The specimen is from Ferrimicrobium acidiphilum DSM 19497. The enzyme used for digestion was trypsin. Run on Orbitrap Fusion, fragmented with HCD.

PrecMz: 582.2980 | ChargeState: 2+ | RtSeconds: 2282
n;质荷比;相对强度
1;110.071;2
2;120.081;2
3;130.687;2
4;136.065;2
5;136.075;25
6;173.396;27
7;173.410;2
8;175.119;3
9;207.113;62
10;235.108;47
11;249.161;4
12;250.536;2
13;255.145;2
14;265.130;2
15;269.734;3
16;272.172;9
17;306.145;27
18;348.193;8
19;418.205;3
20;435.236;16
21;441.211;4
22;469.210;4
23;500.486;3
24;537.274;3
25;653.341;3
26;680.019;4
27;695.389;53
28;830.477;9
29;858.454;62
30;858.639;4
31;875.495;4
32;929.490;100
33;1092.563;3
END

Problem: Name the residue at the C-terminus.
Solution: Arginine (R).

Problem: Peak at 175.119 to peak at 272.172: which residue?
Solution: The gap equals 97.053 and corresponds to proline (P), which has a residue mass of 97.053.

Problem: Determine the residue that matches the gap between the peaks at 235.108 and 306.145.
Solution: That is a gap of 71.037, so it matches alanine (A) (residue mass 71.037).

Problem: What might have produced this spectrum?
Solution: AYAYLFYPR
Conf.: almost certain, 99%

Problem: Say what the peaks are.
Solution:
- imm(F), 120.081
- imm(Y), 136.075
- y1, 175.119
- a2, 207.113
- b2, 235.108
- y2-NH3, 255.145
- y2, 272.172
- b3, 306.145
- int(AYL), 348.193
- y3-NH3, 418.205
- y3, 435.236
- a4, 441.211
- b4, 469.210
- y5, 695.389
- y6, 858.454
- y7, 929.490
- y8, 1092.563

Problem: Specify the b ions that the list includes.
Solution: b2, b3 and b4.